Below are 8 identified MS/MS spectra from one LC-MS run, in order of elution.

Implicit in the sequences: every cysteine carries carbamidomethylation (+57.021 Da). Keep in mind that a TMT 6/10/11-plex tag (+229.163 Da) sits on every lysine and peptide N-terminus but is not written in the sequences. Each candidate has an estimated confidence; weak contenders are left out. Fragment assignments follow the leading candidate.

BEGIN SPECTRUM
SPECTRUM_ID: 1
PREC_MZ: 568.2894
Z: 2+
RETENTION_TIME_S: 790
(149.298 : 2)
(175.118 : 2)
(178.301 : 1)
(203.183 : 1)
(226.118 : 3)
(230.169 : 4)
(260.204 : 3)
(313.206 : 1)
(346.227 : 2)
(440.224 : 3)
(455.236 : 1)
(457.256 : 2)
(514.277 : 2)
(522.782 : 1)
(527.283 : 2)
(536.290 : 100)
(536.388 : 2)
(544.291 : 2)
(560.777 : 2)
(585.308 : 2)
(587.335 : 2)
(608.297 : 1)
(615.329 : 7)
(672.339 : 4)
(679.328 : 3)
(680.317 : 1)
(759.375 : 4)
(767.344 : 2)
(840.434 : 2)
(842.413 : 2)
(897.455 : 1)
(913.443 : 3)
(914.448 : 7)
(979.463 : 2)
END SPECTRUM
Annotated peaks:
175.118	y1 +R
457.256	y4 +PQG
585.308	y6 +GA
672.339	y7 +S
759.375	y8 +S
608.297	b4
679.328	b5 +A
440.224	y4-NH3
544.291	b4-CH4SO
615.329	b5-CH4SO
536.290	precursor-CH4SO^2
230.169	whole tag
First choice: M(ox)SSGAPQGR
Probability: 90%
Other possibilities: none found

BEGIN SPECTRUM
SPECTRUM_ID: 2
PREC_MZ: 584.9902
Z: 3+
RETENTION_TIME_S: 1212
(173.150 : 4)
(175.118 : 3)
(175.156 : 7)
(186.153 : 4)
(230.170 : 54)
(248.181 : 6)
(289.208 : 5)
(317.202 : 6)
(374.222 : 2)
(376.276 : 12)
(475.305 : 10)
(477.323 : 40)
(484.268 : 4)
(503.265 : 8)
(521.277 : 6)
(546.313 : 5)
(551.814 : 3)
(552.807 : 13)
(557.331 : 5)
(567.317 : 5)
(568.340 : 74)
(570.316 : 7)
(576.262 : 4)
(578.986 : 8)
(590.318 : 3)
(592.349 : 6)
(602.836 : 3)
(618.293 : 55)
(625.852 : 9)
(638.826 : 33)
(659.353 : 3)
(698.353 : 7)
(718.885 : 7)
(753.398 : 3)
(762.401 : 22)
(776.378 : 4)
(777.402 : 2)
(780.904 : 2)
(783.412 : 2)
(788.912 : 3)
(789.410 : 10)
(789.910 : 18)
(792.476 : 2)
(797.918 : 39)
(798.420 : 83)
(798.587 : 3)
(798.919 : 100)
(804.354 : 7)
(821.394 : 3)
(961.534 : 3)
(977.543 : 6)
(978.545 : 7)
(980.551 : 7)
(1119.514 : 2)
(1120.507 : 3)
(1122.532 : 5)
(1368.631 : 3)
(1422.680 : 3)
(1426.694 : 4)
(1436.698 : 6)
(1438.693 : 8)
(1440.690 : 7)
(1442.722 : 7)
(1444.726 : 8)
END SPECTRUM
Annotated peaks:
376.276	y1 +K
477.323	y2 +T
592.349	y3 +D
475.305	y4^2 +K
568.340	y6^2 +GE
625.852	y7^2 +D
718.885	y9^2 +GE
317.202	b1 +S
374.222	b2 +G
503.265	b3 +E
618.293	b4 +D
804.354	b6 +GE
638.826	b8^2 +KD
289.208	a1
578.986	precursor-H2O^3
659.353	internal DGEK
230.170	whole tag
First choice: SGEDGEKDTK
Probability: 99%
Other possibilities: none found

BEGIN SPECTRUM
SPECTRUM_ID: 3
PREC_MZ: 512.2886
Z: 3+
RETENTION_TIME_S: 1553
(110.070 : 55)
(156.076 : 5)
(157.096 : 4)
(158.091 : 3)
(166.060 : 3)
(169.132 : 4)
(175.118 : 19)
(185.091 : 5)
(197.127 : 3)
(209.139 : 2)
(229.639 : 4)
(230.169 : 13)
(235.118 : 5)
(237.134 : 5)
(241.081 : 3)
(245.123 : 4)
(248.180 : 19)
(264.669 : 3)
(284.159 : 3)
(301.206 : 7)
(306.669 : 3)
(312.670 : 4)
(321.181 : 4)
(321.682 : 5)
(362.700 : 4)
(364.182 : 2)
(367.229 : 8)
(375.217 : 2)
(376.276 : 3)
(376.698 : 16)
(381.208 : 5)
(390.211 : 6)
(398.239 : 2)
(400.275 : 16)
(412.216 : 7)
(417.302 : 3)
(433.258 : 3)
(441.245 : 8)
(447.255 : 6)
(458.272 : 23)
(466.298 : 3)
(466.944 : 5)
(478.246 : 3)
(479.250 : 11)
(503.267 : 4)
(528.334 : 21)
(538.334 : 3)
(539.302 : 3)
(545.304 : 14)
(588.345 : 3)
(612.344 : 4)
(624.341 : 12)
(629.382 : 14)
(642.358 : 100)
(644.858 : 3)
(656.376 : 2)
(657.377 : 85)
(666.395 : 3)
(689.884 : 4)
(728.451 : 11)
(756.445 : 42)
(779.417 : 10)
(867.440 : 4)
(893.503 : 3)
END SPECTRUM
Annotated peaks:
175.118	y1 +R
458.272	y4 +PVS
229.639	y4^2
545.304	y5 +S
642.358	y6 +P
321.682	y6^2
779.417	y7 +H
390.211	y7^2
301.206	b1 +A
400.275	b2 +V
528.334	b3 +Q
657.377	b4 +E
756.445	b5 +V
893.503	b6 +H
447.255	b6^2
539.302	b8^2 +PS
158.091	y1-NH3
245.123	y2-NH3
441.245	y4-NH3
624.341	y6-H2O
381.208	y7-H2O^2
629.382	a4
728.451	a5
157.096	internal PS-CO
169.132	internal PV-CO
185.091	internal PS
197.127	internal PV
209.139	internal VH-CO
235.118	internal HP
237.134	internal VH
284.159	internal SPV
110.070	imm H
230.169	whole tag
First choice: AVQEVHPSPVSR
Probability: 99%
Other possibilities: none found

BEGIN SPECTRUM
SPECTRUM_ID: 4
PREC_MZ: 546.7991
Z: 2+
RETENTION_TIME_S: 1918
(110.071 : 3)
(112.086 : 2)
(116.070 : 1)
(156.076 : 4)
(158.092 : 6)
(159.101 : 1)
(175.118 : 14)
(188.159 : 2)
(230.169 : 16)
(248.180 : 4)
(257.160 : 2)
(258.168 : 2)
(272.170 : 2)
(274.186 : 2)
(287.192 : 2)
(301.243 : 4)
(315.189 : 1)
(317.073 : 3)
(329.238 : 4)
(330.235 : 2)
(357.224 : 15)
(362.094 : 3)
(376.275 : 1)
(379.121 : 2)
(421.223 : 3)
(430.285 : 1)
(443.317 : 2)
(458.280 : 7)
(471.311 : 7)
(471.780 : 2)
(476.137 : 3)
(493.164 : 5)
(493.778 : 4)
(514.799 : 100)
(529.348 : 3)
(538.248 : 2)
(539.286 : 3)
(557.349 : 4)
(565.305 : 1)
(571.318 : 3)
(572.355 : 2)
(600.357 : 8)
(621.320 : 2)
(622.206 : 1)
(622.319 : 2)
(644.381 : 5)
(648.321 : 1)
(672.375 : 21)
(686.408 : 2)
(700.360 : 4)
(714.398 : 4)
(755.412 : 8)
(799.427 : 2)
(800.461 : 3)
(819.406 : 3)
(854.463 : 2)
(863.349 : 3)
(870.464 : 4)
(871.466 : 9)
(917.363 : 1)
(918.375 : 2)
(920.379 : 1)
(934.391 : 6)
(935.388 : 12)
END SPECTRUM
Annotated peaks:
175.118	y1 +R
274.186	y2 +V
421.223	y3 +M(ox)
329.238	b1 +V
458.280	b2 +E
557.349	b3 +V
672.375	b4 +D
819.406	b5 +M(ox)
158.092	y1-NH3
257.160	y2-NH3
357.224	y3-CH4SO
571.318	y5-CH4SO
700.360	y6-CH4SO
755.412	b5-CH4SO
301.243	a1
430.285	a2
529.348	a3
644.381	a4
514.799	precursor-CH4SO^2
112.086	imm R-NH3
230.169	whole tag
First choice: VEVDM(ox)VR
Probability: 99%
Other possibilities: none found

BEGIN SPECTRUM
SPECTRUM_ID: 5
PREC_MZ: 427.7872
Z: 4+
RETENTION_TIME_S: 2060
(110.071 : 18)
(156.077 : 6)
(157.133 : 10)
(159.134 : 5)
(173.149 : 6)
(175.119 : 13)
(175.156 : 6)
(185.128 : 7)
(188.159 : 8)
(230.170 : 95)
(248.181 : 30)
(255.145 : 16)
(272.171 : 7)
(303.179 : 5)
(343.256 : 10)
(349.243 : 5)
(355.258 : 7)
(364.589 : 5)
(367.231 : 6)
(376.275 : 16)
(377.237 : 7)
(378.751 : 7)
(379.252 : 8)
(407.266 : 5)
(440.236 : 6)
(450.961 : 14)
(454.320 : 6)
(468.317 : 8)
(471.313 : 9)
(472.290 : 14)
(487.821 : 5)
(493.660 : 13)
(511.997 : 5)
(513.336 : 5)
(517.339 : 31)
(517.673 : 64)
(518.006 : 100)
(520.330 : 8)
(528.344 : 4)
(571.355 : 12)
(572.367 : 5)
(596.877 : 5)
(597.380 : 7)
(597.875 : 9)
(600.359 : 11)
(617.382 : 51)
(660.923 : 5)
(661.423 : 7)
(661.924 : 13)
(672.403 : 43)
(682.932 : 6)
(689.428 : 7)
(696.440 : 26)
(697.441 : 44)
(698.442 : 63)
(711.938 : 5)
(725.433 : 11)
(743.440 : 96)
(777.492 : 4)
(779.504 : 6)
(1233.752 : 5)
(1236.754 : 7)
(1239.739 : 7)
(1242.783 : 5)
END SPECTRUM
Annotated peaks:
376.275	y1 +K
520.330	y3 +GS
617.382	y4 +P
487.821	y5^2 +K
377.237	b1 +F
364.589	b3^3 +KK
600.359	y4-NH3
349.243	a1
230.170	whole tag
First choice: FKKPGSK
Probability: 90%
Other possibilities: none found

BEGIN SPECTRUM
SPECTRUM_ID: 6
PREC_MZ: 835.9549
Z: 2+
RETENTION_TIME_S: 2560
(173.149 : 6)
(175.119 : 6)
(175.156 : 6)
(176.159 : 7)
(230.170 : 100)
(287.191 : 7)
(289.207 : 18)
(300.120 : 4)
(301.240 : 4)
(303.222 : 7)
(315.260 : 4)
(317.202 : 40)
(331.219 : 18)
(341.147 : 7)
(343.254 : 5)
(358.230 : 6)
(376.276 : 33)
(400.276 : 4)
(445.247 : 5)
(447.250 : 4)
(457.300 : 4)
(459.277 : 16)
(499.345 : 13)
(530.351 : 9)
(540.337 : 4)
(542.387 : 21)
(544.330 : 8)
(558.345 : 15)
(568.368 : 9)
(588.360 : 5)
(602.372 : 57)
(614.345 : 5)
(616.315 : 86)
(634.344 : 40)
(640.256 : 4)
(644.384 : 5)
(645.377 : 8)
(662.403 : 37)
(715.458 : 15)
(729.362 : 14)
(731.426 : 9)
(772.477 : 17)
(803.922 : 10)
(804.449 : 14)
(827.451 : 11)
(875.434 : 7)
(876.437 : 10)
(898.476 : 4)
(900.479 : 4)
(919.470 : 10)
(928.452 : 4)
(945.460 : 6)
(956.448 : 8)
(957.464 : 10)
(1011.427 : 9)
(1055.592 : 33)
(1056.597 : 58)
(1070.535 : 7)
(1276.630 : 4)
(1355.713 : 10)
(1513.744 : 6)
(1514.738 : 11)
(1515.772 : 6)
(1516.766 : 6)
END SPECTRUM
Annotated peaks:
376.276	y1 +K
602.372	y3 +PE
715.458	y4 +L
1055.592	y8
317.202	b1 +S
616.315	b4 +PSD
956.448	b8
289.207	a1
928.452	a8
300.120	internal PSD
341.147	internal PGGE
230.170	whole tag
First choice: SPSDPGGELPEK
Probability: 90%
Other possibilities: none found

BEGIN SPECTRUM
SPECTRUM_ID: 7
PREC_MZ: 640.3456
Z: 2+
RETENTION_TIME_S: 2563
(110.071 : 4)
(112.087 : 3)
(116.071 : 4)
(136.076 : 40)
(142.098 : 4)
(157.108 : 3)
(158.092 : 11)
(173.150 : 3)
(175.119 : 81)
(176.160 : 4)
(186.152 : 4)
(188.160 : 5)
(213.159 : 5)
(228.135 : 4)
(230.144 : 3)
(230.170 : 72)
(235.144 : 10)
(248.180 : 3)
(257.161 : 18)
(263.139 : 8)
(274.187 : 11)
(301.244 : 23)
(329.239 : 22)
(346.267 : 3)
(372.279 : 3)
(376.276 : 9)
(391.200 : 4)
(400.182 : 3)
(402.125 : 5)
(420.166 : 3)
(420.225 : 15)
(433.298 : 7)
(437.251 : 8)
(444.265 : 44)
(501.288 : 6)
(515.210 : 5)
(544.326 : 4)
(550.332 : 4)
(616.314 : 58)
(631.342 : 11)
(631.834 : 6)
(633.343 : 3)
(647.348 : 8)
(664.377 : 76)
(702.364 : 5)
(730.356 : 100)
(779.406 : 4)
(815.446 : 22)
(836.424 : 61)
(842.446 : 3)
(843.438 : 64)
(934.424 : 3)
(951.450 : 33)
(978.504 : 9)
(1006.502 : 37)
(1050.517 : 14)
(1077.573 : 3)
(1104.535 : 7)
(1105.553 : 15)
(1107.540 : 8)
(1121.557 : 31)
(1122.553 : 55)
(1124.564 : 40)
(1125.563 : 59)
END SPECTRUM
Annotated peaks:
175.119	y1 +R
274.187	y2 +V
437.251	y3 +Y
550.332	y4 +I
664.377	y5 +N
779.406	y6 +D
836.424	y7 +G
951.450	y8 +D
329.239	b1 +V
444.265	b2 +D
501.288	b3 +G
616.314	b4 +D
730.356	b5 +N
843.438	b6 +I
1006.502	b7 +Y
157.108	y1-H2O
158.092	y1-NH3
257.161	y2-NH3
420.225	y3-NH3
647.348	y5-NH3
934.424	y8-NH3
301.244	a1
702.364	a5
815.446	a6
978.504	a7
631.342	precursor-H2O^2
631.834	precursor-NH3^2
228.135	internal NI
235.144	internal YV-CO
263.139	internal YV
391.200	internal NIY
400.182	internal GDNI
402.125	internal DGDN
112.087	imm R-NH3
136.076	imm Y
230.170	whole tag
First choice: VDGDNIYVR
Probability: 99%
Other possibilities: none found

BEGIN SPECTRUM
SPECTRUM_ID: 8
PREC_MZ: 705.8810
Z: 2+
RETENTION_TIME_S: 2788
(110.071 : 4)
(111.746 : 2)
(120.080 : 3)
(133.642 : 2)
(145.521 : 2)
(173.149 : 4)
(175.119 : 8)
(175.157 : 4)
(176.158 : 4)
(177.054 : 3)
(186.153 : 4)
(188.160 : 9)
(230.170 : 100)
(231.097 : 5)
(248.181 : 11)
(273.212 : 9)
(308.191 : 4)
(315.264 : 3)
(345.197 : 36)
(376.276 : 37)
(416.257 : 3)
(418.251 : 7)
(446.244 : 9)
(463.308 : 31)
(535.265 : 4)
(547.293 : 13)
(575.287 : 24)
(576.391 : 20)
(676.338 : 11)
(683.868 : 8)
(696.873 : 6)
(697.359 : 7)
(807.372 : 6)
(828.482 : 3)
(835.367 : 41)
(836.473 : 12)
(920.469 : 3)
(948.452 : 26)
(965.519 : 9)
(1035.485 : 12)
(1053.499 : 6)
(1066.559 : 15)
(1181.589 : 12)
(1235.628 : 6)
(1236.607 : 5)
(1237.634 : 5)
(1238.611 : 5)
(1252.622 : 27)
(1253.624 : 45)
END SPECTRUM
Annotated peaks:
376.276	y1 +K
463.308	y2 +S
576.391	y3 +L
836.473	y5 +EM
965.519	y6 +E
1066.559	y7 +T
345.197	b1 +D
446.244	b2 +T
575.287	b3 +E
835.367	b5 +EM
948.452	b6 +L
1035.485	b7 +S
418.251	a2
547.293	a3
807.372	a5
696.873	precursor-H2O^2
231.097	internal TE
230.170	whole tag
First choice: DTEEMLSK
Probability: 99%
Other possibilities: none found

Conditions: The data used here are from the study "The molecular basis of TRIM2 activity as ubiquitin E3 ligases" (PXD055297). Organisms in this study: Homo sapiens and Mus musculus. Experimental condition: method: TMT isobaric labelling, high pH reversed-phase fractionation, nanoLC-MS/MS DDA; fraction: fraction 7. Cleaved with trypsin. The fragments were produced by HCD.